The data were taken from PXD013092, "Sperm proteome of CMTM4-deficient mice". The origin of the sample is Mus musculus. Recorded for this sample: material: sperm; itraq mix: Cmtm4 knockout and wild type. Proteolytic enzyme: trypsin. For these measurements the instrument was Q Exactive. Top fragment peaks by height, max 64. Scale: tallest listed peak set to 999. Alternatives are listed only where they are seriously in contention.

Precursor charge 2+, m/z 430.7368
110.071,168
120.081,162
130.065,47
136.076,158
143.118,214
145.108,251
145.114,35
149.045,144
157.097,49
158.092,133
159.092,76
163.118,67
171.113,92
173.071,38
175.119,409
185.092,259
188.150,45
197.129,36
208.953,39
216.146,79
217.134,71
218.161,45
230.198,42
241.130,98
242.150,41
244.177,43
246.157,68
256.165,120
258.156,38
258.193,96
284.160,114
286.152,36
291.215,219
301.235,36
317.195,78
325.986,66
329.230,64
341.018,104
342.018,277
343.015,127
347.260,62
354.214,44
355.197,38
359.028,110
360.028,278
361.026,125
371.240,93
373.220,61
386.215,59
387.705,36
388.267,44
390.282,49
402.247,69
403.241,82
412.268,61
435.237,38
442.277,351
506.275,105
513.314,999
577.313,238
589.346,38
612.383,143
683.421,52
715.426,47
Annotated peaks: 175.119 = y1 +R, 435.237 = y3 +LM[Oxidation], 506.275 = y4 +A, 577.313 = y5 +A, 185.092 = b2 +[Acetyl]-AA, 284.160 = b3 +V, 355.197 = b4 +A, 158.092 = y1-NH3, 258.156 = y2-CH4SO, 371.240 = y3-CH4SO, 442.277 = y4-CH4SO, 513.314 = y5-CH4SO, 612.383 = y6-CH4SO, 683.421 = y7-CH4SO, 157.097 = a2, 256.165 = a3, 242.150 = int AVA
Matches:
1. [Acetyl]-AAVAALM[Oxidation]R: high
PTMs: acetylation on the N-terminus and oxidation on M7
Mass error: +0.5 ppm
Share of listed intensity explained: 43%
Species: Mus musculus